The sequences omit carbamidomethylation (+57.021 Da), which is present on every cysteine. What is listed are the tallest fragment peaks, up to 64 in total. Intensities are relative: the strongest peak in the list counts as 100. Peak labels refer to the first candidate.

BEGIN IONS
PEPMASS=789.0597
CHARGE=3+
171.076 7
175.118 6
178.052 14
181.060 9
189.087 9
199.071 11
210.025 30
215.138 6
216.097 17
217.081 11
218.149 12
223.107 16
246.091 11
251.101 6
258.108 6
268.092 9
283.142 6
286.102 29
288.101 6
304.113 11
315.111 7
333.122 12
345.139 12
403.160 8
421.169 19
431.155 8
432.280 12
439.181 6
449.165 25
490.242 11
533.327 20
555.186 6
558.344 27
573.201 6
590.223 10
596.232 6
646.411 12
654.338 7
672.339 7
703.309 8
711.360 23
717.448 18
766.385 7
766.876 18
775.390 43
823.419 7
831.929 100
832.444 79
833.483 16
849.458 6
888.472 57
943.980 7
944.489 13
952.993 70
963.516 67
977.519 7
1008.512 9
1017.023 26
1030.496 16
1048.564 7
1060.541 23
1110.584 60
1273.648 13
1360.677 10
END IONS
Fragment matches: y1 +R (175.118); y4 +IRN (558.344); y11(2+) (654.338); y12(2+) +N (711.360); y13(2+) +Q (775.390); y14(2+) +I (831.929); y15(2+) +I (888.472); y16(2+) +E (952.993); y17(2+) +Q (1017.023); y18(2+) +S (1060.541); b3 +GGM (246.091); b4 +S (333.122); b6 +QE (590.223); b7 +I (703.309); y13-H2O(2+) (766.385); y13-NH3(2+) (766.876); y14-NH3(2+) (823.419); y16-H2O(2+) (943.980); y16-NH3(2+) (944.489); y17-NH3(2+) (1008.512); b4-H2O (315.111); b6-NH3 (573.201); b19-NH3(2+) (1030.496); internal SQ (216.097); internal QE (258.108); internal SQE (345.139)
Best candidate: GGMSQEIIQNSLSAFEDIRNR 99%
PTMs: none; Formula: C98H161N31O35S; Calculated monoisotopic mass: 2364.1492 Da; Matched intensity: 47%; Bonds covered: 10 of 20; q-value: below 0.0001; Residues whose order the peaks leave open: G1-M3, S11-D17, I18-N20

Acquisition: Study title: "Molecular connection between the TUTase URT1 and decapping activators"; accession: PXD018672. Sample species: Arabidopsis thaliana. Arabidopsis plants expressing tagged URT1 or a mutant form (m1URT1) were used for immunoprecipitation with formaldehyde crosslinking, followed by LC-MS/MS to find URT1 interacting proteins. Tagged-URT1 pull-downs were compared with control pull-downs from Col-0 or GFP-only plants. Proteolysis was carried out with trypsin.